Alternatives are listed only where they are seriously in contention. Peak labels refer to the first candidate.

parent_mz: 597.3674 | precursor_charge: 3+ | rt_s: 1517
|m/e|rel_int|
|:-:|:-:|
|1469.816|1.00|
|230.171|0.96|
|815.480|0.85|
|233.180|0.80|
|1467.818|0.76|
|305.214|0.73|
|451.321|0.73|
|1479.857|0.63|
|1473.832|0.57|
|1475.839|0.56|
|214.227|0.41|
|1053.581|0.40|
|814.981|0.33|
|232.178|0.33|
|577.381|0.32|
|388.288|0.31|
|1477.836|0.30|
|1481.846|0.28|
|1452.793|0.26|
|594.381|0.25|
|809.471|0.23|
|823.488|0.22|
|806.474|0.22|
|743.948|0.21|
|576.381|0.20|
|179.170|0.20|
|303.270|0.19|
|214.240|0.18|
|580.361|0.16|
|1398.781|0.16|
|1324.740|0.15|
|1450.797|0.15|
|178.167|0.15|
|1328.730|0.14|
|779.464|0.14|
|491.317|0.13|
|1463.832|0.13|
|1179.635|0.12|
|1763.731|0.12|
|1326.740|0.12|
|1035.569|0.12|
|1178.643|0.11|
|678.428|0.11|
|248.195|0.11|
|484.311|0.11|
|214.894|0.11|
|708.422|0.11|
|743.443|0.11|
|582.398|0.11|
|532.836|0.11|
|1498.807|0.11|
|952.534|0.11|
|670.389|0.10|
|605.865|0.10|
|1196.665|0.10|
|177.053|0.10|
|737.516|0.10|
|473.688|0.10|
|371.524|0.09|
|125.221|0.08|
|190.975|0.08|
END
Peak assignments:
451.321 y1
580.361 y2
708.422 y3
809.471 y4
952.534 y5
1053.581 y6
737.516 b1
491.317 b3^2+
605.865 b5^2+
670.389 b6^2+
1035.569 y6-H2O
532.836 b4-H2O^2+
305.214 whole tag
First choice: (+304.21)-K(+304.21)TE(+14.02)TQEK(+304.21) (prob. 0.40)

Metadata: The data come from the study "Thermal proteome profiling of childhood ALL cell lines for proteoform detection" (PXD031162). Sample organism: Homo sapiens. Sample conditions: material: cells; health: childhood B cell precursor acute lymphoblastic leukemia; extract: soluble protein after heat treatment; fraction: 55. Proteins were subjected to digestion with trypsin. Fragmentation: HCD; instrument: Q Exactive HF.